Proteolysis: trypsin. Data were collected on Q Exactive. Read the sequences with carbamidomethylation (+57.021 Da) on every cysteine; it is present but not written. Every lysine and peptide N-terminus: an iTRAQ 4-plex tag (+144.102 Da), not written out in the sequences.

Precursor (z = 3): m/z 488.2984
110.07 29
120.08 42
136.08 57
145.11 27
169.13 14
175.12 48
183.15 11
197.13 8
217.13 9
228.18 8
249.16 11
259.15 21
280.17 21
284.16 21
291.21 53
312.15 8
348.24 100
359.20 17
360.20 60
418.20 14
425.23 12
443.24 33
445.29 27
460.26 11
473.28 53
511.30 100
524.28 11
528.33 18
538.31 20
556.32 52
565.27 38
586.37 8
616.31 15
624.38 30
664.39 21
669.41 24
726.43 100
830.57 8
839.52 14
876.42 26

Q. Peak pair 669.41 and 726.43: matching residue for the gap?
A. Gap: 57.02 | Match: glycine (G) | Residue mass: 57.02

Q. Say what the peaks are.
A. 726.43 b6 | 511.30 y3 | 348.24 y2 | 136.08 Y immonium | 291.21 y1 | 556.32 b4 | 443.24 b3 | 624.38 y4 | 145.11 intact tag | 669.41 b5 | 259.15 b1 | 538.31 b4-H2O | 528.33 a4 | 839.52 b7 | 425.23 b3-H2O

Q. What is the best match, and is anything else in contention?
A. NPSLLGILYGK (high)